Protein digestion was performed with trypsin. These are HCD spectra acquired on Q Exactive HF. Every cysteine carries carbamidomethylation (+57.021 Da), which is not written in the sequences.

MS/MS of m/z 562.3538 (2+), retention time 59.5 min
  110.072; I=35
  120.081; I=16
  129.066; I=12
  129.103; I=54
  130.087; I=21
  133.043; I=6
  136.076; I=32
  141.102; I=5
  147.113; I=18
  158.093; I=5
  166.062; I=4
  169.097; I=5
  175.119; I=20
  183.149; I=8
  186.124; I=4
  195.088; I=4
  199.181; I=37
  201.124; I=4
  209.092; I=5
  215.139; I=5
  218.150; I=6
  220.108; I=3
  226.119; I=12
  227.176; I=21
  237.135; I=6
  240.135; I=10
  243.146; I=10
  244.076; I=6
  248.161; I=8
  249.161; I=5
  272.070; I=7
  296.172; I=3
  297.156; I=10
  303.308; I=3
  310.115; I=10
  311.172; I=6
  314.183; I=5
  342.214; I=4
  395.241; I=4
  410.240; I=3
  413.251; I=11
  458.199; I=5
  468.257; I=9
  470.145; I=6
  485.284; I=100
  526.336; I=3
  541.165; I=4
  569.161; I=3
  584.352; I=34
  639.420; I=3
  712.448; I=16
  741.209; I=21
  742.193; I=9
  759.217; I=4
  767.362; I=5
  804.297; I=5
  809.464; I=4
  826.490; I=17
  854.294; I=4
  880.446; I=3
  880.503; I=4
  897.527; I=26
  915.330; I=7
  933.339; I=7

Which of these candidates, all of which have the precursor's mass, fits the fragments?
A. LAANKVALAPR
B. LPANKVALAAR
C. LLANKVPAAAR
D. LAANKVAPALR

C fits best.

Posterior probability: 0.99
Peak assignments: 485.284 -> y5, 199.181 -> a2, 584.352 -> y6, 897.527 -> y9, 227.176 -> b2, 175.119 -> y1, 826.490 -> y8, 712.448 -> y7, 413.251 -> internal-ANKV, 243.146 -> y5(2+), 240.135 -> internal-PAA, 468.257 -> y5-NH3, 311.172 -> internal-PAAA, 158.093 -> y1-NH3, 141.102 -> internal-PA-CO, 169.097 -> internal-PA, 314.183 -> internal-ANK, 880.503 -> y9-NH3, 342.214 -> internal-NKV, 809.464 -> y8-NH3, 639.420 -> b6